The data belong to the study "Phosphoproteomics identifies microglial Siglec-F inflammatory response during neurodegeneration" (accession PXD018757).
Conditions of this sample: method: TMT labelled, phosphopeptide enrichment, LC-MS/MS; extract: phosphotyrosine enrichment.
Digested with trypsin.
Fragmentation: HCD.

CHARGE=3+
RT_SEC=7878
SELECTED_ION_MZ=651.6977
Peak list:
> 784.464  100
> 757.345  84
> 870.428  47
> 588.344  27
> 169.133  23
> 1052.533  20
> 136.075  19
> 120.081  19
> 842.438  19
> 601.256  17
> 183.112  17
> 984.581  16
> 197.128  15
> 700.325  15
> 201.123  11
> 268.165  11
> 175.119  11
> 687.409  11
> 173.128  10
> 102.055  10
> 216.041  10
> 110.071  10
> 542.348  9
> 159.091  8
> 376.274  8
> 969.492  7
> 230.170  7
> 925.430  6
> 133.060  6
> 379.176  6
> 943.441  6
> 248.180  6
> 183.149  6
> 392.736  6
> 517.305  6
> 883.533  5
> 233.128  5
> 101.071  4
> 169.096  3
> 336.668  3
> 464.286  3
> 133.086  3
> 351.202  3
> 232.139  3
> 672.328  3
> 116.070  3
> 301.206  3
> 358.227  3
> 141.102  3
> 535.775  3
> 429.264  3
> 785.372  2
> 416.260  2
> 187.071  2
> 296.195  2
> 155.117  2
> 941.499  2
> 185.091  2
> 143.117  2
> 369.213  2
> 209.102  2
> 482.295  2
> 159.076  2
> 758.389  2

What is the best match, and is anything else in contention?
  [TMT6plex]-AGY[Phospho]VGLVTVPVATLAGR (high)

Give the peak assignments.
y8 = 784.464, b5 = 757.345, b6 = 870.428, y6 = 588.344, int(VP-CO) = 169.133, b8-H2O = 1052.533, Y immonium = 136.075, a6 = 842.438, b3 = 601.256, int(VT-H2O) = 183.112, y10 = 984.581, int(VP) = 197.128, b4 = 700.325, int(VT) = 201.123, int(PVA) = 268.165, y1 = 175.119, y7 = 687.409, int(VT-CO) = 173.128, Y(ph) immonium = 216.041, b7 = 969.492, intact tag = 230.170, y8++ = 392.736, y5 = 517.305, y9 = 883.533, y2 = 232.139, a4 = 672.328, b1 = 301.206, b2 = 358.227, y4 = 416.260, int(VPV) = 296.195, a7 = 941.499, int(PVAT) = 369.213, int(PVATL) = 482.295